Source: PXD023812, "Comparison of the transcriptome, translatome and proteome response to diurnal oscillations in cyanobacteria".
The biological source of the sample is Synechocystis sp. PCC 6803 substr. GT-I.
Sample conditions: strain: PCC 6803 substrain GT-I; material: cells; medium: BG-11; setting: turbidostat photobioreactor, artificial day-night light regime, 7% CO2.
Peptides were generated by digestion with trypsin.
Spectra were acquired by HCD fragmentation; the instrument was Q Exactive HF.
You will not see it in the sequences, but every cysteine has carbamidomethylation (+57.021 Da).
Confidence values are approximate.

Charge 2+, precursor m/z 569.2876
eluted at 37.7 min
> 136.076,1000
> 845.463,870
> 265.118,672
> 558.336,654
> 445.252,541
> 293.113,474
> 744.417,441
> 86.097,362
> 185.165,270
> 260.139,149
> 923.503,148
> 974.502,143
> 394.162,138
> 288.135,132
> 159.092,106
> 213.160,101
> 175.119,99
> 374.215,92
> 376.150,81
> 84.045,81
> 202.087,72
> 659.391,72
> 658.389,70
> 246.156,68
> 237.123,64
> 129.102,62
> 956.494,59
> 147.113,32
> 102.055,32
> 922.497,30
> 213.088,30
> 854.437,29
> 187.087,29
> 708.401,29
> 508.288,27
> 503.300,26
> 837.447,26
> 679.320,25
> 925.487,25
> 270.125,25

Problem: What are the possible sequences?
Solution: YETWLAQAR
Certainty: very strong

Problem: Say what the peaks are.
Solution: y(1) = 175.12; y(2) = 246.16; y(3) = 374.22; y(4) = 445.25; y(5) = 558.34; y(6) = 744.42; y(7) = 845.46; y(8) = 974.50; b(2) = 293.11; b(3) = 394.16; y(8)-H2O = 956.49; b(3)-H2O = 376.15; a(2) = 265.12; int. TW-CO = 260.14; int. TW-H2O = 270.13; int. TW = 288.14; imm(E-H2O) = 84.05; imm(L/I) = 86.10; imm(E) = 102.06; imm(Y) = 136.08; imm(W) = 159.09

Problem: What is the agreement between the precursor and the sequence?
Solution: We calculate m/z 569.2880, so the error is -0.7 ppm.

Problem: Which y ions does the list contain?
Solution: y1, y2, y3, y4, y5, y6, y7 and y8.

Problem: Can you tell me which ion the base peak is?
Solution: m/z 136.076 is assigned as imm(Y), that is, the immonium ion of tyrosine.